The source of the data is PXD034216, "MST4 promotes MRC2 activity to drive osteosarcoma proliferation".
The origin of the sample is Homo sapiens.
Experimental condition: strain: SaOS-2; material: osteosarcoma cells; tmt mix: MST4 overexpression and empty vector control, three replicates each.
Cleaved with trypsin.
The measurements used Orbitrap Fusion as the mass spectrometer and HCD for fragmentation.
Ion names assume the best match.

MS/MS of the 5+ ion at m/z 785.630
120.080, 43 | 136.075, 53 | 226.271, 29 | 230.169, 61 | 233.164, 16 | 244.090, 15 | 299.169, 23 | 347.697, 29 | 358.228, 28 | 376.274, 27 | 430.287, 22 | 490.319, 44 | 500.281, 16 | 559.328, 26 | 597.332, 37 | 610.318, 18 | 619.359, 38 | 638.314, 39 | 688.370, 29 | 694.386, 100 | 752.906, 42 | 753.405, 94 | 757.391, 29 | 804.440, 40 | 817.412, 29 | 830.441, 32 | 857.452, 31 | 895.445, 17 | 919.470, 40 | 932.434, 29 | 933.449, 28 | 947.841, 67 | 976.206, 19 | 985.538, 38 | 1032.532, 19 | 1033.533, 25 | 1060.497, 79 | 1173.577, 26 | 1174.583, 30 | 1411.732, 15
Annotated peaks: 136.075: imm(Y); 230.169: intact tag; 299.169: y(5)++; 347.697: y(6)++; 358.228: b(1)+; 500.281: y(4)+; 597.332: y(5)+; 694.386: y(6)+; 830.441: b(17)+++; 857.452: y(7)+; 895.445: b(12)++; 947.841: b(21)+++; 985.538: b(22)+++
Rank 1: [+229.1629]-QPTEEEASSK[+229.1629]EDSAPSK[+229.1629]PVVGIIYPPPEVR (strong)
Modifications: a TMT 6/10/11-plex tag on the N-terminus, a TMT 6/10/11-plex tag on K10 and a TMT 6/10/11-plex tag on K17 | Elemental formula: C166[13C]12H286N39[15N]3O56 | Theoretical neutral mass: 3923.1136 Da | Backbone bonds with an ion: 9 of 29 | Taxon: Homo sapiens | Order not shown by the fragments: P2-D12, S13-K17, P18-G21, P27-R30